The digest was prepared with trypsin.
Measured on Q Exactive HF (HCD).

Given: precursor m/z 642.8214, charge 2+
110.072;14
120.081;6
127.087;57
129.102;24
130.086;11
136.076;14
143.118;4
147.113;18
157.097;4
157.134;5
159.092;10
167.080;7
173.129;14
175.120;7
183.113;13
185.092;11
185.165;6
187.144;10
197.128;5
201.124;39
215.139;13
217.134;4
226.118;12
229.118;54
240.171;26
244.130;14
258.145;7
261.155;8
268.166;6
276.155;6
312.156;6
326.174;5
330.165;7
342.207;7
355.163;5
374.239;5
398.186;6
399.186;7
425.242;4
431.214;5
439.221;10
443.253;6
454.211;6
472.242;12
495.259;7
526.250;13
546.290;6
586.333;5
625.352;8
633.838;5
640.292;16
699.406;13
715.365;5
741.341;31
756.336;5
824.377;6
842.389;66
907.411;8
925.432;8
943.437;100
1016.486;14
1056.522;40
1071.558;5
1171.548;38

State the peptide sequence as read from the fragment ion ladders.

The neutral mass is 1283.628 Da for the 2+ precursor at m/z 642.8214.

y series, C-terminal residue first, counted from water plus a proton (19.018):
y1 147.113: +128.095 = K
y2 276.155: +129.042 = E
y3 439.221: +163.066 = Y
y4 526.250: +87.029 = S
y5 640.292: +114.042 = N
y6 741.341: +101.049 = T
y7 842.389: +101.048 = T
y8 943.437: +101.048 = T
y9 1056.522: +113.085 = L/I
y10 1171.548: +115.026 = D
Between the last y ion and the whole peptide (MH+): 113.09 = L/I

b ions in order from the N-terminus, measured from a proton (1.007):
b2 229.118: +228.111 = possibly D + L/I, or E + V, or M + P (order not shown)
b4 443.253: +214.135 = possibly L/I + T (order not shown)

The match is IDITTTNSYEK (calculated mass 1283.625 Da). The ladders do not distinguish L from I.

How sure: confident
Explained peaks:
m/z 147.113: y(1)
m/z 276.155: y(2)
m/z 439.221: y(3)
m/z 526.250: y(4)
m/z 640.292: y(5)
m/z 741.341: y(6)
m/z 842.389: y(7)
m/z 943.437: y(8)
m/z 1056.522: y(9)
m/z 1171.548: y(10)
m/z 229.118: b(2)
m/z 443.253: b(4)
m/z 129.102: y(1)-H2O
m/z 130.086: y(1)-NH3
m/z 258.145: y(2)-H2O
m/z 824.377: y(7)-H2O
m/z 925.432: y(8)-H2O
m/z 425.242: b(4)-H2O
m/z 201.124: a(2)
m/z 187.144: internal IT-CO
m/z 197.128: internal IT-H2O
m/z 215.139: internal IT
m/z 312.156: internal DIT-H2O
m/z 330.165: internal DIT
m/z 431.214: internal DITT
m/z 136.076: imm(Y)